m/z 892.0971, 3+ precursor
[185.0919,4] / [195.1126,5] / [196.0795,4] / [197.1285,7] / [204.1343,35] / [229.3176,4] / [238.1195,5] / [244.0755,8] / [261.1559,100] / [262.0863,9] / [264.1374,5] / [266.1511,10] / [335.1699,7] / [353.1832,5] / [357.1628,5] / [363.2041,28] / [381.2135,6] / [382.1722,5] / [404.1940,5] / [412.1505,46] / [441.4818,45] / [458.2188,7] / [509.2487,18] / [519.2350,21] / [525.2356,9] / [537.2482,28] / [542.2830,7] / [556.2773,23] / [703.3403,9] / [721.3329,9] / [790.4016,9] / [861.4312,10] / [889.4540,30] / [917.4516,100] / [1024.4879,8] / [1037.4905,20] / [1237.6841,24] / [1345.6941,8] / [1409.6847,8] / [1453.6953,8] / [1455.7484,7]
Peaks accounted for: 261.1559 [y3]; 917.4516 [b10]; 412.1505 [y4]; 204.1343 [y2]; 889.4540 [a10]; 537.2482 [b6]; 363.2041 [internal-PPPA]; 556.2773 [b12++]; 519.2350 [b6-H2O]; 1037.4905 [y11]; 509.2487 [a6]; 266.1511 [internal-PPA]; 721.3329 [b8]; 525.2356 [y5]; 1453.6953 [b16]; 197.1285 [internal-PV]; 381.2135 [internal-PSPV]; 353.1832 [internal-PPAS]; 382.1722 [b5-H2O]; 195.1126 [internal-PP]; 185.0919 [internal-PS]
Proposed peptides:
  GGPTSHPSPVPPPASSPSPLSGSALC[Trioxidation]GGK (uncertain, 40%)
Precursor neutral mass: 2673.269 Da

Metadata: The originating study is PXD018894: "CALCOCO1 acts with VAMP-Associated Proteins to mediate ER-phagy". The sample originates from Homo sapiens. The sample: strain: Flp-In T-REx HEK293; material: cell lysate; genotype: stable expression of EGFP-CALCOCO1; treatment: bait: EGFP-CALCOCO1; extract: GFP immunoprecipitate. Cleavage enzyme: trypsin. Which instrument and fragmentation? Q Exactive and HCD.